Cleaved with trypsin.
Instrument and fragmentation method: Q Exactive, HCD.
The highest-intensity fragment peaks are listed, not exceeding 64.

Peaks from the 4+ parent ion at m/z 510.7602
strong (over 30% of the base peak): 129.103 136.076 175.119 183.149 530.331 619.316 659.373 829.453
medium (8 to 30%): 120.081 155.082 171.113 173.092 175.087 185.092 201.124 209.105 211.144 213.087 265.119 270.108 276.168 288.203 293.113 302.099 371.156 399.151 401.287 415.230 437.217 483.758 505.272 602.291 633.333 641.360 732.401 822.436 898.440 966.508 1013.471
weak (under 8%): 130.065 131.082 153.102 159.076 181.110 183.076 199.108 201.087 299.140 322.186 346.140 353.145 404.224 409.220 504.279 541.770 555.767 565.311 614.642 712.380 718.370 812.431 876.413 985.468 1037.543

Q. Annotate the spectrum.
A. y1+ at 175.119 | y2+ at 276.168 | y3+ at 404.224 | y4+ at 505.272 | y5+ at 619.316 | y6+ at 732.401 | y7+ at 829.453 | y7++ at 415.230 | y8+ at 966.508 | y8++ at 483.758 | y9+ at 1037.543 | y11++ at 633.333 | y16+++ at 614.642 | b2+ at 199.108 | b4+ at 371.156 | y5-NH3+ at 602.291 | y7-NH3+ at 812.431 | b4-H2O+ at 353.145 | b9-H2O+ at 985.468 | a2+ at 171.113 | PDG internal at 270.108 | DGE internal at 302.099 | IAH internal at 322.186 | PDGE internal at 399.151 | DIAH internal at 437.217 | FKDI internal at 504.279 | imm. F at 120.081

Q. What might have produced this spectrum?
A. TPDGEFKDIAHPINTQTR (confident)